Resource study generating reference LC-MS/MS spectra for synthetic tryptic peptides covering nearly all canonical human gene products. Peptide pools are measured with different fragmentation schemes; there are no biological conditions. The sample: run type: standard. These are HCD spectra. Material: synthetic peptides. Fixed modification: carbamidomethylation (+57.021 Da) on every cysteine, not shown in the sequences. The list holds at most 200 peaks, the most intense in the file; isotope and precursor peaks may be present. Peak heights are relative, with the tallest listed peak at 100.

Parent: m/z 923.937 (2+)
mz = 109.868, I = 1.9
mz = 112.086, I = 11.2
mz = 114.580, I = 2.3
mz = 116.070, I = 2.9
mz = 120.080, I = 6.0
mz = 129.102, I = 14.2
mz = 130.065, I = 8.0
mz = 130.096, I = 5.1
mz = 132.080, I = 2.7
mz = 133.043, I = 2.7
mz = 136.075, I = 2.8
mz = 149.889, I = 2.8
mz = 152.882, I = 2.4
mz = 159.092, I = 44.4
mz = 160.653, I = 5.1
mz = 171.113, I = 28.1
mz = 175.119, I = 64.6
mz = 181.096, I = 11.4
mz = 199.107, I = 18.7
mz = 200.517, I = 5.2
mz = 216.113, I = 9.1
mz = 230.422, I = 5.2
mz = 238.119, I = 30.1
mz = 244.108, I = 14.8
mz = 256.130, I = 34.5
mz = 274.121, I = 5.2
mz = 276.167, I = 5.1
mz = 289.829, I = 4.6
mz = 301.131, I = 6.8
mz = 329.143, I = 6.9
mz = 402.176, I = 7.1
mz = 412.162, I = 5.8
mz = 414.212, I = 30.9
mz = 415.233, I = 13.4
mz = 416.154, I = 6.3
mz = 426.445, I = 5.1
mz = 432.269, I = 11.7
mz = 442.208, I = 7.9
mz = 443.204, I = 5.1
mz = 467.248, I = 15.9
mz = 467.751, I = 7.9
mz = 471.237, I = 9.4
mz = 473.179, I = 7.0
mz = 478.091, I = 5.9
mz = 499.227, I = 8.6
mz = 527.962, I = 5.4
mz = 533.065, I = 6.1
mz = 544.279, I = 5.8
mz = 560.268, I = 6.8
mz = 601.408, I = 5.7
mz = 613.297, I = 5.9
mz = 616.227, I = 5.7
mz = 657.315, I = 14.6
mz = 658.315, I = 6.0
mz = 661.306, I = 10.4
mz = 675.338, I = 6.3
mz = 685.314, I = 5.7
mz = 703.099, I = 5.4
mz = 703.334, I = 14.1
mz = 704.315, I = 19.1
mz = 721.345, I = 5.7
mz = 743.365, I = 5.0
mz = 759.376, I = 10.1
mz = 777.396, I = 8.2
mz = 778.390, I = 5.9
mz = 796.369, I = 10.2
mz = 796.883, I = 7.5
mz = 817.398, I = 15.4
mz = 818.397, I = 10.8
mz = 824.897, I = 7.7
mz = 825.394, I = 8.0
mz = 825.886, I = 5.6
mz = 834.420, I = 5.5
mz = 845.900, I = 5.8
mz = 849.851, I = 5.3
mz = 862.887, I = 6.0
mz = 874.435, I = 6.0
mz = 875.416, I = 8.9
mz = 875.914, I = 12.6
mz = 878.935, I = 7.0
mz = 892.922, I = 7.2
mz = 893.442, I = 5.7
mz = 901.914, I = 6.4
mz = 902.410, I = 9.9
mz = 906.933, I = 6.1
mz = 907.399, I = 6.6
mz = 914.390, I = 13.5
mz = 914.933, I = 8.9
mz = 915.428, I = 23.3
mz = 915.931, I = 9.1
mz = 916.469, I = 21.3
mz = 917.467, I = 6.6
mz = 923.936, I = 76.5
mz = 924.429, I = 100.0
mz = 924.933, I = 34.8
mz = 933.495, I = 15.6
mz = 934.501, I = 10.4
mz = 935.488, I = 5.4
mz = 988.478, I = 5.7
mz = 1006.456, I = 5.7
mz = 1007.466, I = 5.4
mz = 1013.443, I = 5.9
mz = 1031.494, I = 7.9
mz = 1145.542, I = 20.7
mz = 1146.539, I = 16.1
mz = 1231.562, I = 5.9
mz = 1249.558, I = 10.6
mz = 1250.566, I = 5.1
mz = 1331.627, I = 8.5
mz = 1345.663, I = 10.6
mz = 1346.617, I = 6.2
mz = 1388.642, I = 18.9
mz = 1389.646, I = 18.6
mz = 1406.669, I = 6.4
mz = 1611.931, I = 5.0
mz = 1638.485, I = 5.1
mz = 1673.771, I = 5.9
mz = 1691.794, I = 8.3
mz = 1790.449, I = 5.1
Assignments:
| m/z | ion |
|---|---|
| 175.119 | y_1 |
| 432.269 | y_3 |
| 721.345 | y_5 |
| 834.420 | y_6 |
| 933.495 | y_7 |
| 467.248 | y_7^2 |
| 703.334 | y_11^2 |
| 796.369 | y_12^2 |
| 824.897 | y_13^2 |
| 875.416 | y_14^2 |
| 199.107 | b_2 |
| 256.130 | b_3 |
| 442.208 | b_4 |
| 499.227 | b_5 |
| 685.314 | b_6 |
| 914.390 | b_8 |
| 1013.443 | b_9 |
| 544.279 | y_4-NH3 |
| 704.315 | y_5-NH3 |
| 817.398 | y_6-NH3 |
| 916.469 | y_7-NH3 |
| 1031.494 | y_8-NH3 |
| 1145.542 | y_9-NH3 |
| 1331.627 | y_10-NH3 |
| 1388.642 | y_11-NH3 |
| 181.096 | b_2-H2O |
| 238.119 | b_3-H2O |
| 171.113 | a_2 |
| 414.212 | a_4 |
| 471.237 | a_5 |
| 657.315 | a_6 |
| 914.933 | parent-H2O^2 |
| 915.428 | parent-NH3^2 |
| 923.936 | parent^2 |
| 216.113 | GW-CO internal |
| 244.108 | GW internal |
| 274.121 | IC internal |
| 301.131 | WN internal |
| 329.143 | NDV internal |
| 402.176 | TGWG internal |
| 416.154 | WND internal |
| 473.179 | GWND internal |
| 112.086 | Imm-R-NH3 |
| 133.043 | Imm-C(cam) |
| 159.092 | Imm-W |
| 467.751 | y_7^2 M+1 |
| 658.315 | a_6 M+1 |
| 818.397 | y_6-NH3 M+1 |
| 825.394 | y_13^2 M+1 |
| 875.914 | y_14^2 M+1 |
| 915.931 | parent-NH3^2 M+1 |
| 917.467 | y_7-NH3 M+1 |
| 934.501 | y_7 M+1 |
| 1146.539 | y_9-NH3 M+1 |
| 1389.646 | y_11-NH3 M+1 |
Peptide matches:
* PTGWGWNDVICETRR, very strong
Modified residues: only the fixed ones
Elemental formula: C80H119N25O24S
Calculated mass: 1845.8581 Da
Intensity explained: 62%
Order not fixed by the main ion series: N7-D8, C11-E12, T13-R14